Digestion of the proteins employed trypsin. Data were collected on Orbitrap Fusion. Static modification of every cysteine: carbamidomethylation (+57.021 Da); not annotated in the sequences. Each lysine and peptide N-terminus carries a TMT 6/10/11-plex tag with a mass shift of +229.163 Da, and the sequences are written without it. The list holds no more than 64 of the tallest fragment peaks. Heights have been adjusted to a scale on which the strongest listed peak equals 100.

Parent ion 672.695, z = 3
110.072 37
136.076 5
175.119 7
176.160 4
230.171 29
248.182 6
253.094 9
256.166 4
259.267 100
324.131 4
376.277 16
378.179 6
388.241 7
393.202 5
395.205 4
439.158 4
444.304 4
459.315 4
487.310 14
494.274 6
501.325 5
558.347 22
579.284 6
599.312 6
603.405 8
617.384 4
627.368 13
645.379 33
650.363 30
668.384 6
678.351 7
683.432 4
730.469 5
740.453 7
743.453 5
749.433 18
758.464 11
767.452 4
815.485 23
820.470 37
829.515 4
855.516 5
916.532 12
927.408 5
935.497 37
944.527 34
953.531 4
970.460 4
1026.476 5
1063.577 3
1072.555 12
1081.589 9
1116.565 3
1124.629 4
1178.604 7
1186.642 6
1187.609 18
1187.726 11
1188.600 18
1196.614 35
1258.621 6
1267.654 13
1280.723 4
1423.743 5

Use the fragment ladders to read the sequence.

Precursor m/z 672.695, charge 3+, neutral mass 2015.063 Da.

y series (read from the C-terminus; start 19.018, water plus a proton):
y1 175.119: +156.101 = R
y3 395.205: +220.086 = maybe G + Y; order not shown
y4 494.274: +99.069 = V
y(n) 650.363: +156.089 = maybe R, or G + V; order not shown
y(n) 749.433: +99.070 = V
y(n) 820.470: +71.037 = A
y(n) 935.497: +115.027 = possibly D
y(n) 1072.555: +137.058 = H
y(n) 1258.621: +186.066 = maybe W, or A + D, or E + G; order not shown
Difference between MH+ and the last y ion: 757.45 = residues not identified by this step

b series read N-terminus first; origin at a proton (1.007):
b2 388.241: +387.234 = maybe A + S, or G + T, after taking off the terminal +229.16; order not shown
b3 487.310: +99.069 = V
b4 558.347: +71.037 = A
b5 645.379: +87.032 = S
b6 758.464: +113.085 = L/I
b7 815.485: +57.021 = G
b8 944.527: +129.042 = E
b9 1081.589: +137.062 = H
b10 1196.614: +115.025 = possibly D
b11 1267.654: +71.040 = A
b(n) 1423.743: +156.089 = maybe R, or G + V; order not shown

Joining the ladders at b 1423.743 and y 650.363: 57.03 = G
Joining the ladders at b 1423.743 and y 494.274: 99.06 = V

So far the sequence reads {387.234}VASLGEH{115.025}AVGVV{220.086}R, with masses in place of the unread parts. Read L as L or I.

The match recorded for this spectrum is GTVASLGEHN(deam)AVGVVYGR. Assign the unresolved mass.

The gap of 387.234 is (tmt)-GT, calculated 387.232.
The gap of 115.025 is N(deam), calculated 115.027.
The gap of 220.086 is YG, calculated 220.085.
Total: 2015.064 Da calculated, 2015.063 Da from the precursor.

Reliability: near certain, 99%
Fragment matches: 110.072 = imm. H; 136.076 = imm. Y; 175.119 = y1; 230.171 = whole tag; 253.094 = internal HN(deam); 256.166 = internal VGV; 324.131 = internal GEH; 378.179 = y3-NH3; 388.241 = b2; 395.205 = y3; 439.158 = internal GEHN(deam); 459.315 = a3; 487.310 = b3; 494.274 = y4; 558.347 = b4; 617.384 = a5; 627.368 = b5-H2O; 645.379 = b5; 650.363 = y6; 730.469 = a6; 740.453 = b6-H2O; 749.433 = y7; 758.464 = b6; 815.485 = b7; 820.470 = y8; 916.532 = a8; 935.497 = y9; 944.527 = b8; 1063.577 = b9-H2O; 1072.555 = y10; 1081.589 = b9; 1178.604 = b10-H2O; 1196.614 = b10; 1258.621 = y12; 1267.654 = b11; 1423.743 = b13